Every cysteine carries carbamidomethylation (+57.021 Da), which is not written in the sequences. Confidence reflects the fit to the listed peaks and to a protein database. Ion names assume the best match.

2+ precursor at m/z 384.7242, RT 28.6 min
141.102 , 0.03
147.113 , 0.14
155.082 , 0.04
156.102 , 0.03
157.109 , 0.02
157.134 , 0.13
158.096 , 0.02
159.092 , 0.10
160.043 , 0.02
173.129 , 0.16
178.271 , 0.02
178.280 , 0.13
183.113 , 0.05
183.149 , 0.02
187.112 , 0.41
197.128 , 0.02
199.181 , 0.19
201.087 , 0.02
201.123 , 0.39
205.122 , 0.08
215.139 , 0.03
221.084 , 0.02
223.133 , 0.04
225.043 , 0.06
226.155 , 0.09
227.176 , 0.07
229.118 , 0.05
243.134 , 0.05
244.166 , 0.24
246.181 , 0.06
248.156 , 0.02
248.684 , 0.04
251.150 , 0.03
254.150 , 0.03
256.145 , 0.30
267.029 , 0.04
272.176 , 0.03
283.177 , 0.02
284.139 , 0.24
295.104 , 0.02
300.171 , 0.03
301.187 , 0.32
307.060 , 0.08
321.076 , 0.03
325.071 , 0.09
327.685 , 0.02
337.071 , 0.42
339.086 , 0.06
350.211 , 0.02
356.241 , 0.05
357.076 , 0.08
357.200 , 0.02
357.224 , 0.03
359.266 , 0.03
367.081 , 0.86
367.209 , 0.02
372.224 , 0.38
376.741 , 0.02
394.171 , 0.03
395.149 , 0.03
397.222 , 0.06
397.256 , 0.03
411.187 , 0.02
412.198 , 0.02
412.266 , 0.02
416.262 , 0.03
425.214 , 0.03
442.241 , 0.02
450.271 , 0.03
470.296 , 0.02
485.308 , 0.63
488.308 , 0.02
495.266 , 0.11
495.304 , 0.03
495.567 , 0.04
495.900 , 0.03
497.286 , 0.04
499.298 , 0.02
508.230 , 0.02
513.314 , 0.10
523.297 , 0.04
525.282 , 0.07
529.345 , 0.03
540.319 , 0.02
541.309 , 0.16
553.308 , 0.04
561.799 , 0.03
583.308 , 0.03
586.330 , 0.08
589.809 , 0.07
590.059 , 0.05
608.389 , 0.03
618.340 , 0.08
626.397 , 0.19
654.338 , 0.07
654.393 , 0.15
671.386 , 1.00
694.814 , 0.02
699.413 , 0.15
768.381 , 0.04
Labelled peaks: 147.11 y1; 244.17 y2; 301.19 y3; 372.22 y4; 485.31 y5; 671.39 y6; 284.14 b2; 397.22 b3; 525.28 b5; 226.16 y2-18; 283.18 y3-18; 327.69 y6-17^2+; 256.15 a2; 497.29 a5; 159.09 imm W
Best match: PWLAGPK
Confidence in the match: 99%
Modified residues: none
Elemental formula: C38H57N9O8
Calculated mass: 767.4330 Da
Mass error: +1.1 ppm
Matched intensity: 37%
Bond coverage: 6 of 6
Protein match: DNA-directed RNA polymerase III subunit RPC4 (POLR3D, P05423)
Location: 200-206
Protein's organism: Homo sapiens

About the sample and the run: Species in the dataset: Homo sapiens and Mus musculus. The sample: genotype: JMJD5 catalytically dead mutant. The proteins were cleaved with trypsin. Instrument and fragmentation method: Orbitrap Fusion Lumos, HCD.